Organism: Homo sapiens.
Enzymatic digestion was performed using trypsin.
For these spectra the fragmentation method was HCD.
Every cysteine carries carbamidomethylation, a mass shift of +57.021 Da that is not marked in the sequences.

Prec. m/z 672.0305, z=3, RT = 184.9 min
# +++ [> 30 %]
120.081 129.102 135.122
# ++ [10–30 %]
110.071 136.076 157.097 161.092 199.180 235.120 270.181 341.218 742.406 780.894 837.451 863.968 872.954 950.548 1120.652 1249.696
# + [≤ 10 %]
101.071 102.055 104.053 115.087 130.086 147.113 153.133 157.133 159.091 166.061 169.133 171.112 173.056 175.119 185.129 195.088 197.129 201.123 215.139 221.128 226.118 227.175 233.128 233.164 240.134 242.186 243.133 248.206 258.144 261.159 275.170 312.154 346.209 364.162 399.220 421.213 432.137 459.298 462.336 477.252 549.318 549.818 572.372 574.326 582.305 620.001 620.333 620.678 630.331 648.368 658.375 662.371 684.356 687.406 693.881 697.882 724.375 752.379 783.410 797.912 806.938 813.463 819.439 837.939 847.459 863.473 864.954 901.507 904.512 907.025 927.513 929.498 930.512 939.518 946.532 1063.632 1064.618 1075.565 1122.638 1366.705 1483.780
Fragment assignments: 101.07 is imm(Q); 102.06 is imm(E); 104.05 is imm(M); 110.07 is imm(H); 120.08 is imm(F); 129.10 is a1; 130.09 is y1-NH3; 147.11 is y1; 157.10 is b1; 157.13 is int IA-CO; 171.11 is int LG; 185.13 is int IA; 195.09 is int GH; 199.18 is int LI-CO; 227.18 is int LI; 242.19 is a2; 258.14 is y2-NH3; 270.18 is b2; 275.17 is y2; 341.22 is b3; 346.21 is y3; 459.30 is y4; 572.37 is y5; 582.31 is y16+++; 620.00 is y17+++; 620.33 is y17+++ iso1; 752.38 is y13++; 780.89 is y14++; 837.45 is y15++; 872.95 is y16++; 929.50 is y17++; 939.52 is b9; 946.53 is y8; 1075.57 is y9; 1366.71 is y12
First choice: (carb)-IIALGHSGFEMDKLIAQK, probability 0.99
Modifications: carbamylation on the N-terminus
Theoretical neutral mass: 2013.0717 Da
Error: -1.0 ppm
Explained intensity: 50%
Cleavages seen: 13 of 17
Neutral mass: 2013.070 Da
Order taken from the database: S7-F9, M11-K13